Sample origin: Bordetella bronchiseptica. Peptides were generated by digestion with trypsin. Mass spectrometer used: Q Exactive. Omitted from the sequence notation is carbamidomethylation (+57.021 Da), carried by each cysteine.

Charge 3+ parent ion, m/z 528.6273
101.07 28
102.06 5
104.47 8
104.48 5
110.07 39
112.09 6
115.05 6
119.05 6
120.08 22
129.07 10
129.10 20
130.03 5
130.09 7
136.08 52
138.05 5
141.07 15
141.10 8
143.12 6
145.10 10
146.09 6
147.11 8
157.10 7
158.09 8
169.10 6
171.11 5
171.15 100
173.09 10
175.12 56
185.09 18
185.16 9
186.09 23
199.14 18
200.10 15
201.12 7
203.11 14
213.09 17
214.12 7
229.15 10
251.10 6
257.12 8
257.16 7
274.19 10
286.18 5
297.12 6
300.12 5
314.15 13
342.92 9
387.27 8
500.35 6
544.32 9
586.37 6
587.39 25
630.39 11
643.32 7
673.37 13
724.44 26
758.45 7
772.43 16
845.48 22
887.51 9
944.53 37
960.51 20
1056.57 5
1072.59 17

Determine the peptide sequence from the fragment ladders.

In neutral form, the 3+ precursor at m/z 528.6273 has a mass of 1582.860 Da.

y-ion series, C-terminus onward, starting at 19.018 (water plus a proton):
y1 175.12: +156.10 = R
y2 274.19: +99.07 = V
y3 387.27: +113.08 = L/I
y4 500.35: +113.08 = L/I
y5 587.39: +87.04 = S
y6 724.44: +137.05 = H
y7 887.51: +163.07 = Y
y8 944.53: +57.02 = G
y9 1072.59: +128.06 = Q
From the last y ion up to MH+: 511.28 = unidentified residues

Sequence with mass gaps: (511.28 Da)QGYHSLLVR. L = Leu or Ile.

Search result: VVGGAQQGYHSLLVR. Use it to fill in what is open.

- VVGGAQ: calculated 511.275, observed 511.28
The whole peptide comes to 1582.858 Da, against 1582.860 measured.

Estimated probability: 99%
Fragment annotation:
- 101.07: imm Q
- 110.07: imm H
- 112.09: imm R-17
- 115.05: int(GG)
- 129.07: int(GA)
- 129.10: int(VG-28)
- 136.08: imm Y
- 157.10: int(VG)
- 158.09: y1-17
- 171.15: a2
- 175.12: y1
- 186.09: int(QG)
- 199.14: b2
- 200.10: int(AQ)
- 201.12: int(SL)
- 214.12: int(VGG)
- 257.12: int(QQ)
- 257.16: y2-17
- 274.19: y2
- 314.15: int(QQG)
- 387.27: y3
- 500.35: y4
- 587.39: y5
- 724.44: y6
- 887.51: y7
- 944.53: y8
- 1072.59: y9